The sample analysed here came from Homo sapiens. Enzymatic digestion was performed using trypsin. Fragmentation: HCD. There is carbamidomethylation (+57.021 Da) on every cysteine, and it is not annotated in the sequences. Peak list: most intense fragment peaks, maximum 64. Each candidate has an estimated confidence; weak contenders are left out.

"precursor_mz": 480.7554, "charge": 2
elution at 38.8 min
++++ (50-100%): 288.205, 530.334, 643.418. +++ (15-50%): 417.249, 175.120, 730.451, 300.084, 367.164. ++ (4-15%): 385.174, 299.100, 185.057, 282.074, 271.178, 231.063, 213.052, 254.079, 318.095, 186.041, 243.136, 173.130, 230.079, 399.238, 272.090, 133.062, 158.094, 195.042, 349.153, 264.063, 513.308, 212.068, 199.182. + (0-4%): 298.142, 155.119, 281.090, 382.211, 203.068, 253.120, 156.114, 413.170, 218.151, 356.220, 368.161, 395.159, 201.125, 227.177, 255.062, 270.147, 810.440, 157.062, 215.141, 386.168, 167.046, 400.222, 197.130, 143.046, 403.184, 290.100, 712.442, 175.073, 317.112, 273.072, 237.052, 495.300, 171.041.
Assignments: 175.120 = y1, 288.205 = y2, 417.249 = y3, 530.334 = y4, 643.418 = y5, 730.451 = y6, 231.063 = b2, 318.095 = b3, 158.094 = y1-NH3, 271.178 = y2-NH3, 399.238 = y3-H2O, 400.222 = y3-NH3, 513.308 = y4-NH3, 712.442 = y6-H2O, 213.052 = b2-H2O, 300.084 = b3-H2O, 413.170 = b4-H2O, 203.068 = a2, 290.100 = a3, 173.130 = int. SI-CO, 199.182 = int. IL-CO, 201.125 = int. SI, 215.141 = int. LE-CO, 227.177 = int. IL, 243.136 = int. LE, 356.220 = int. ILE
Candidates, best first:
1. DN[+0.9840]SILEIR [99%]
Elemental formula: C40H69N11O16
Precursor mass error: +4.0 ppm
Cleavages seen: 6 of 7
Measured neutral mass: 959.496 Da